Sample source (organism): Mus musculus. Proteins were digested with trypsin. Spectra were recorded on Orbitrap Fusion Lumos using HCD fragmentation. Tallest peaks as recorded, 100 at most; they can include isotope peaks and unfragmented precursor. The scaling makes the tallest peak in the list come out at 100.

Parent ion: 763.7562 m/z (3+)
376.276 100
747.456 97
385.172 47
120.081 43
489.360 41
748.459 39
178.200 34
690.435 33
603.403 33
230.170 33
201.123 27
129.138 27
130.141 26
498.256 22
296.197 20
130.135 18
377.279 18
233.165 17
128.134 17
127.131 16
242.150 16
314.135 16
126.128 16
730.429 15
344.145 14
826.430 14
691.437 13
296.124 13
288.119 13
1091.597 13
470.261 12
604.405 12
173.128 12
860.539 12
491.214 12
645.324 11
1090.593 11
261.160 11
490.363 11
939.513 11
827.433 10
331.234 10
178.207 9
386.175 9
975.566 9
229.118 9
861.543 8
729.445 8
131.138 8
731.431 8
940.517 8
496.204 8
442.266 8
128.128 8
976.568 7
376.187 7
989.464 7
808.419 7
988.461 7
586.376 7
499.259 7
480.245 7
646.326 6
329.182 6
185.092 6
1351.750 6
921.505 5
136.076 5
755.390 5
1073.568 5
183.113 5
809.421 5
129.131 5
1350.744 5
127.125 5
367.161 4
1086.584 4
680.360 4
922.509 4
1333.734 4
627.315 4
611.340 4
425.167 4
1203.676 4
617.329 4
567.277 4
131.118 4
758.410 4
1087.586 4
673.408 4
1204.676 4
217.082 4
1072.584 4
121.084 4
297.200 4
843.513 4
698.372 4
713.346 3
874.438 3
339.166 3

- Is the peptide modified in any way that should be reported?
  The answer is yes: a TMT 6/10/11-plex tag on K19.

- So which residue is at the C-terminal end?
  That is lysine (K).

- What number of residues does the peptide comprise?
  Residue count: 19.

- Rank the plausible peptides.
  LSLQPSEAIFLDDLGSNLK(tmt) - secure

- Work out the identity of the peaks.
  376.28 y1, 489.36 y2, 603.40 y3, 690.44 y4, 747.46 y5, 860.54 y6, 975.57 y7, 1090.59 y8, 1203.68 y9, 1350.74 y10, 201.12 b2, 442.27 b4, 755.39 b7, 826.43 b8, 939.51 b9, 1086.58 b10, 586.38 y3-NH3, 673.41 y4-NH3, 729.45 y5-H2O, 730.43 y5-NH3, 843.51 y6-NH3, 1072.58 y8-H2O, 1073.57 y8-NH3, 183.11 b2-H2O, 296.20 b3-H2O, 808.42 b8-H2O, 921.51 b9-H2O, 173.13 a2, 185.09 PS internal, 217.08 SE internal, 229.12 LD internal, 233.17 IF-CO internal, 242.15 LQ internal, 261.16 IF internal, 288.12 SEA internal, 296.12 PSE-H2O internal, 314.14 PSE internal, 329.18 SLQ internal, 344.15 LDD internal, 376.19 FLD internal, 385.17 PSEA internal, 491.21 FLDD internal, 498.26 PSEAI internal, 645.32 PSEAIF internal, 120.08 Imm-F, 230.17 tag ion, 126.13 tag reporter, 127.13 tag reporter, 127.13 tag reporter, 128.13 tag reporter, 128.13 tag reporter, 129.13 tag reporter, 129.14 tag reporter, 130.14 tag reporter, 130.14 tag reporter, 131.14 tag reporter, 121.08 Imm-F iso1, 297.20 b3-H2O iso1, 377.28 y1 iso1, 386.18 PSEA internal iso1, 490.36 y2 iso1, 499.26 PSEAI internal iso1, 604.41 y3 iso1, 646.33 PSEAIF internal iso1, 691.44 y4 iso1, 731.43 y5-NH3 iso1, 748.46 y5 iso1, 809.42 b8-H2O iso1, 827.43 b8 iso1, 861.54 y6 iso1, 922.51 b9-H2O iso1, 940.52 b9 iso1, 976.57 y7 iso1, 1087.59 b10 iso1, 1091.60 y8 iso1, 1204.68 y9 iso1, 1351.75 y10 iso1

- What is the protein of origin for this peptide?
  Acyl-CoA dehydrogenase family member 10 (Acad10, Q8K370), residues 201 to 219.

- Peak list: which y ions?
  y1, y2, y3, y4, y5, y6, y7, y8, y9 and y10.